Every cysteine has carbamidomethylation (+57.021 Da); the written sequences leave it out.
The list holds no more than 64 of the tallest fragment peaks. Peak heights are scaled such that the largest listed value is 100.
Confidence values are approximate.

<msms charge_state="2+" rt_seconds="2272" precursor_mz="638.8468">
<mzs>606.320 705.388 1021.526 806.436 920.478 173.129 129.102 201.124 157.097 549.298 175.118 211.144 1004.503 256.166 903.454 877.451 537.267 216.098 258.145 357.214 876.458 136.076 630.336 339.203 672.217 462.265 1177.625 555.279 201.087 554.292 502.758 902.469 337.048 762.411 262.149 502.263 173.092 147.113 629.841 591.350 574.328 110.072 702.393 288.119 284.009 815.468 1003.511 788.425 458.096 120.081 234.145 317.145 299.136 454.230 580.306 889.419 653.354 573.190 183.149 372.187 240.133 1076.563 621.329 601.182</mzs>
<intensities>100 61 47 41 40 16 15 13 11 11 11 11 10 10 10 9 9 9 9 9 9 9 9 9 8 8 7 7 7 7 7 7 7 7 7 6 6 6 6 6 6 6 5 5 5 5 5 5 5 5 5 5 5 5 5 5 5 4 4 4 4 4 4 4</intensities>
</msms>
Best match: VGVTNTVGSSISR 99%
Modified residues: none | Precursor error: +0.6 ppm | Share of listed intensity explained: 75% | From protein: Glutamine--fructose-6-phosphate aminotransferase [isomerizing] 2 (GFPT2, O94808) | Precursor neutral mass: 1275.679 Da | Stretches of unproven order: S10-I11
Interpreted peaks: 606.320 is y6, 705.388 is y7, 1021.526 is y10, 806.436 is y8, 920.478 is y9, 173.129 is int. VT-CO, 129.102 is a2, 201.124 is int. VT, 157.097 is b2, 549.298 is y5, 175.118 is y1, 1004.503 is y10-NH3, 256.166 is b3, 903.454 is y9-NH3, 216.098 is int. TN, 258.145 is int. GVT, 357.214 is b4, 630.336 is prec-NH3^2, 339.203 is b4-H2O, 462.265 is y4, 1177.625 is y12, 555.279 is b6-NH3, 554.292 is b6-H2O, 502.758 is y10-NH3^2, 262.149 is y2, 502.263 is y10-H2O^2, 629.841 is prec-H2O^2, 1003.511 is y10-H2O, 788.425 is y8-H2O, 317.145 is int. TNT, 299.136 is int. TNT-H2O, 454.230 is b5-NH3, 580.306 is y12-H2O^2, 653.354 is b7-H2O, 372.187 is int. GVTN, 240.133 is int. GVT-H2O

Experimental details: The origin of the sample is Homo sapiens. How were the ions fragmented? By HCD.